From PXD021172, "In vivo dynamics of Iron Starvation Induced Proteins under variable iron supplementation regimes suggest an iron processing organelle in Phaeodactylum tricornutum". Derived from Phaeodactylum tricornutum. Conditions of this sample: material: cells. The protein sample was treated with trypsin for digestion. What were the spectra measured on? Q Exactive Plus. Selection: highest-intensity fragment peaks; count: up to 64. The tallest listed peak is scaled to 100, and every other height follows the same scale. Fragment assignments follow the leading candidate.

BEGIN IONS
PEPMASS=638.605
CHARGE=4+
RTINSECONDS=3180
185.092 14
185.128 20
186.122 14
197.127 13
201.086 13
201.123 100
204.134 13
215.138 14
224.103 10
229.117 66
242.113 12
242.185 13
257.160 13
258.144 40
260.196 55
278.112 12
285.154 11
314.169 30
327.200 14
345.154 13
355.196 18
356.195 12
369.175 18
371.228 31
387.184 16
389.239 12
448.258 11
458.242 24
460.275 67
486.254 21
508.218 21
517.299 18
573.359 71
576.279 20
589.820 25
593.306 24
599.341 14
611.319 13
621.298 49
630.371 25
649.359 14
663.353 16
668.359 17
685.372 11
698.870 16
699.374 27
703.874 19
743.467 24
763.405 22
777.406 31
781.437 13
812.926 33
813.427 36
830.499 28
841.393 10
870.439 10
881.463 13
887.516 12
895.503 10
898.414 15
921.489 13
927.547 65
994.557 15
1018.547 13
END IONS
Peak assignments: 260.196 -> y2 | 389.239 -> y3 | 460.275 -> y4 | 573.359 -> y5 | 743.467 -> y7 | 830.499 -> y8 | 927.547 -> y9 | 229.117 -> b2 | 387.184 -> b4 | 486.254 -> b5 | 599.341 -> b6 | 703.874 -> b13²⁺ | 777.406 -> b14²⁺ | 812.926 -> b15²⁺ | 242.185 -> y2-H2O | 371.228 -> y3-H2O | 369.175 -> b4-H2O | 201.123 -> a2 | 185.092 -> int. PS | 185.128 -> int. IA | 201.086 -> int. AE | 224.103 -> int. PSG-H2O | 242.113 -> int. PSG | 258.144 -> int. TGV | 314.169 -> int. IAE | 355.196 -> int. PSGI | 813.427 -> b15²⁺ M+1
Peptide matches: {"VETGVIKPGIH[Carbamidomethyl]AM[Oxidation]FAPSGIIAEIK": 0.60, "VETGVIK[Carbamidomethyl]PGIHAM[Oxidation]FAPSGIIAEIK": 0.10, "something unlisted": 0.30}
These differ only in where the modification sits.
Observed mass: 2550.391 Da